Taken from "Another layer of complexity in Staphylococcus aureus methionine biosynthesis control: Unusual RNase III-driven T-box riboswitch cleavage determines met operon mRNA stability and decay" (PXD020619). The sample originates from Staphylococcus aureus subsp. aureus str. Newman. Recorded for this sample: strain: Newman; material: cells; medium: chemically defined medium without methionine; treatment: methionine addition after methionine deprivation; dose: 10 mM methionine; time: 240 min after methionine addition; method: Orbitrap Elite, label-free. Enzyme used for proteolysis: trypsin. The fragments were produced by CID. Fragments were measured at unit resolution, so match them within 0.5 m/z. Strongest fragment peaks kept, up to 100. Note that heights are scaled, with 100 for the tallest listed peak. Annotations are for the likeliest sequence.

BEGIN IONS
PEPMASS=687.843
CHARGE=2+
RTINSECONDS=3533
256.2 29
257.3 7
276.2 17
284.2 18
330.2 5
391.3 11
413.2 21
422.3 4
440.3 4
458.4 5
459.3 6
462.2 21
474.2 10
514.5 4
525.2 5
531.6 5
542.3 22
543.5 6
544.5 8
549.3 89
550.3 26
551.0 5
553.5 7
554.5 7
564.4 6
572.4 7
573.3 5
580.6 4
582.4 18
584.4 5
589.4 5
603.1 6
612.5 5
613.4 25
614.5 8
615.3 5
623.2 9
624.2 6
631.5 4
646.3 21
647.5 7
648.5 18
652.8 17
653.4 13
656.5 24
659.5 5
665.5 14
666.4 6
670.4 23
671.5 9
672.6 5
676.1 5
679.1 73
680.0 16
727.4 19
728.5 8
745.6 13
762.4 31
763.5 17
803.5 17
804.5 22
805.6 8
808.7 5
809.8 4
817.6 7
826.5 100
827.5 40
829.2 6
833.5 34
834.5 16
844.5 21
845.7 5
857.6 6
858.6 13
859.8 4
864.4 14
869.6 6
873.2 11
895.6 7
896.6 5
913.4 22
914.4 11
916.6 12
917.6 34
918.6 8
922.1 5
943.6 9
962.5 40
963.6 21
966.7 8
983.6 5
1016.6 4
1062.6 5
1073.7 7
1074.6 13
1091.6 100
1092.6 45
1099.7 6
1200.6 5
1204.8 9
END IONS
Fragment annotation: 256.2 (a2), 276.2 (y2), 284.2 (b2), 391.3 (y3), 413.2 (b3), 462.2 (y4), 542.3 (b4), 543.5 (b4 isotope), 549.3 (y5), 550.3 (y5 isotope), 613.4 (b5), 614.5 (b5 isotope), 648.5 (y6), 679.1 (precursor-H2O(2+)), 727.4 (b6), 728.5 (b6 isotope), 762.4 (y7), 763.5 (y7 isotope), 826.5 (b7), 827.5 (b7 isotope), 833.5 (y8), 834.5 (y8 isotope), 895.6 (b8-H2O), 913.4 (b8), 914.4 (b8 isotope), 962.5 (y9), 963.6 (y9 isotope), 1091.6 (y10), 1092.6 (y10 isotope), 1200.6 (b11)
What it could be: {"(cam)-ILEEANVSADTR": 0.85}
Formula: C56H95N17O23
Theoretical neutral mass: 1373.6787 Da
Explained intensity: 59%
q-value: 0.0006
From protein: Small ribosomal subunit protein uS13 (rpsM, A6QJ68)
Species: Staphylococcus aureus
Measured neutral mass: 1373.671 Da
Order taken from the database: I1-L2